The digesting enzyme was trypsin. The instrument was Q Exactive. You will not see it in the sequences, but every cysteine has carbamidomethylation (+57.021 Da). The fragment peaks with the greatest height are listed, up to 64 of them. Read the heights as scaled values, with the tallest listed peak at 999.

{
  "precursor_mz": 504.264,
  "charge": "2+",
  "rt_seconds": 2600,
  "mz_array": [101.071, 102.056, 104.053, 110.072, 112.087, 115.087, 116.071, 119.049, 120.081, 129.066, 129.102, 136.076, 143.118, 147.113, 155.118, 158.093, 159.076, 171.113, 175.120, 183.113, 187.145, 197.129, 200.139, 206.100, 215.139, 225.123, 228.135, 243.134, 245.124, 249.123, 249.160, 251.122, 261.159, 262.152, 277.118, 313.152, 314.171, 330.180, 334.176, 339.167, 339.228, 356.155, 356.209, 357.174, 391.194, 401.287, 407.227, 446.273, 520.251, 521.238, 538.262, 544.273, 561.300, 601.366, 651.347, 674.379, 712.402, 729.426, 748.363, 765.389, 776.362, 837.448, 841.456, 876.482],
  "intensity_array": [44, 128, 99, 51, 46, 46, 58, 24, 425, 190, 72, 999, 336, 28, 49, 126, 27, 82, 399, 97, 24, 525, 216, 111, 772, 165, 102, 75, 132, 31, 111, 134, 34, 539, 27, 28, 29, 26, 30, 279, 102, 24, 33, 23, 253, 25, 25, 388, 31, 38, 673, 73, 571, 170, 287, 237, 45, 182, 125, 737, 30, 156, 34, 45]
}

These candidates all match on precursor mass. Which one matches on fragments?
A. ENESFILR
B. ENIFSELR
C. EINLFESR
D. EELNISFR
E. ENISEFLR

Result: C, EINLFESR. Match counts for b and y ions: 2 for A, 3 for B, 8 for C, 1 for D and 3 for E.

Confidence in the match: near certain, 99%
Interpreted peaks: 175.12: y1, 262.15: y2, 391.19: y3, 538.26: y4, 651.35: y5, 765.39: y6, 243.13: b2, 357.17: b3, 158.09: y1-NH3, 245.12: y2-NH3, 520.25: y4-H2O, 521.24: y4-NH3, 748.36: y6-NH3, 225.12: b2-H2O, 339.17: b3-H2O, 102.06: a1, 215.14: a2, 200.14: IN-CO internal, 228.14: IN internal, 249.12: FE-CO internal, 261.16: LF internal, 277.12: FE internal, 112.09: imm R-NH3, 120.08: imm F